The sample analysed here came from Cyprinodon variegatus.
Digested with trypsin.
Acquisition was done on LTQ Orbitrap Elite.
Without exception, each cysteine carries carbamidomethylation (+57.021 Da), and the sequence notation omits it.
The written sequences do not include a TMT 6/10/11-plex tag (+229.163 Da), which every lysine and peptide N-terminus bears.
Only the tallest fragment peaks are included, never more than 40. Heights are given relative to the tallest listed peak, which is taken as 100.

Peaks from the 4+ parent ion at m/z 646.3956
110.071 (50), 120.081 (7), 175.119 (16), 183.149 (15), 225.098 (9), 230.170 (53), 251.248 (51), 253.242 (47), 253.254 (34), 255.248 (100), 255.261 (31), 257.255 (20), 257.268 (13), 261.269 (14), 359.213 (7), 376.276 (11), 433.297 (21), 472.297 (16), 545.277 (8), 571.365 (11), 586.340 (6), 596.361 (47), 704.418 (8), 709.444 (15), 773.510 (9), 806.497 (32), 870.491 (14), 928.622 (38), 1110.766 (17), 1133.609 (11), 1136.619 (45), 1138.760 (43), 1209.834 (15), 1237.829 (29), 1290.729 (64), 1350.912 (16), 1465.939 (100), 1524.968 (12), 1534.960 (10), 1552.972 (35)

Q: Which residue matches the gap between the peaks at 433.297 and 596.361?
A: Difference 163.064, in line with tyrosine (Y) (residue mass 163.063).

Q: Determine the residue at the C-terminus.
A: Lysine (K)

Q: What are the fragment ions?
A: immonium H (110.071), internal SH (225.098), tag ion (230.170), b1 (359.213), y1 (376.276), y2 (433.297), b2 (472.297), b3 (571.365), y3 (596.361), y4 (709.444), y5 (806.497), b4 (928.622), a6 (1110.766), b6 (1138.760), a7 (1209.834), b7 (1237.829), b8 (1350.912), b9 (1465.939), a10 (1524.968), b10-H2O (1534.960), b10 (1552.972)

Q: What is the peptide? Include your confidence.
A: ELVKPLVLDSHSPIYGK (confidence 0.99)

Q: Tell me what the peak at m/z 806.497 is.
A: mz=806.497; ion=y5; description=the last 5 residues (PIYGK), charge 1+